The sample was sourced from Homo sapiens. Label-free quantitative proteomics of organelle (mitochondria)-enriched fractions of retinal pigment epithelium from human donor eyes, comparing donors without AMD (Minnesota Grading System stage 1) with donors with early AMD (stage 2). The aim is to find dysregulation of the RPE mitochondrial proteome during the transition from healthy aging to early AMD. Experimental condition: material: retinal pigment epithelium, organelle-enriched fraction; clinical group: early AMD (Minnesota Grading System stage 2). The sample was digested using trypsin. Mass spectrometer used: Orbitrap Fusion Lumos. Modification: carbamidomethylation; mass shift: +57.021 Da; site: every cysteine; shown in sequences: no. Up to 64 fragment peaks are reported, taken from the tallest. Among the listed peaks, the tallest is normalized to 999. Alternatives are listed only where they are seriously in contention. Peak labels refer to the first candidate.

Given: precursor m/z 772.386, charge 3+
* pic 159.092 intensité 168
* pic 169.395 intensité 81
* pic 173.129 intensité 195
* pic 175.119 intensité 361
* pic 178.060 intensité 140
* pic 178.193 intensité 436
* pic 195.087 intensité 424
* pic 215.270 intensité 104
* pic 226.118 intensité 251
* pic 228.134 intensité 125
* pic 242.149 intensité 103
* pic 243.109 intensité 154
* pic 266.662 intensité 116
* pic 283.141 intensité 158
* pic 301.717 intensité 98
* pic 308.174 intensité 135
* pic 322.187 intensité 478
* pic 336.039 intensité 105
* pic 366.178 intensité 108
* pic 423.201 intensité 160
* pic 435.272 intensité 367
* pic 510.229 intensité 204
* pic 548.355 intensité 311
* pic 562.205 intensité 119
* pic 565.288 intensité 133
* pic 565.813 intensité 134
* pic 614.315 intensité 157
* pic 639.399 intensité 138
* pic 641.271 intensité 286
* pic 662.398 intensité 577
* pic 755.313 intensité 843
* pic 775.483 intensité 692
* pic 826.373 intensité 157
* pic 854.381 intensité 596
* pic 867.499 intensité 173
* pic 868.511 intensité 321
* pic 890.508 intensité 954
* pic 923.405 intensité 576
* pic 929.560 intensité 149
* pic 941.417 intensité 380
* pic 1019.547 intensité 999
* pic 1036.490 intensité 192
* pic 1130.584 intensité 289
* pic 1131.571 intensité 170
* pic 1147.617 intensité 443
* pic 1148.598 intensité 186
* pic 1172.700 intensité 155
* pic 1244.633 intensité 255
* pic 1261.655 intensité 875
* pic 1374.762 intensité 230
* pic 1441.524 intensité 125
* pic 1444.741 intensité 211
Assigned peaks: 175.12 -> y1, 195.09 -> b2, 228.13 -> int(LN), 243.11 -> int(NQ), 308.17 -> b3, 322.19 -> y2, 366.18 -> int(HLD), 423.20 -> b4, 435.27 -> y3, 510.23 -> b5, 548.36 -> y4, 641.27 -> b6, 662.40 -> y5, 755.31 -> b7, 775.48 -> y6, 854.38 -> b8, 890.51 -> y7, 923.41 -> b9-H2O, 941.42 -> b9, 1019.55 -> y8, 1036.49 -> b10-H2O, 1130.58 -> y9-NH3, 1147.62 -> y9, 1244.63 -> y10-NH3, 1261.66 -> y10, 1444.74 -> y12-NH3
Possible peptides:
  GHLDSMNVSLNQEDLNLLFR | 99%
Mods: none; Formula: C99H159N29O33S; Share of listed intensity explained: 72%; Observed mass: 2314.136 Da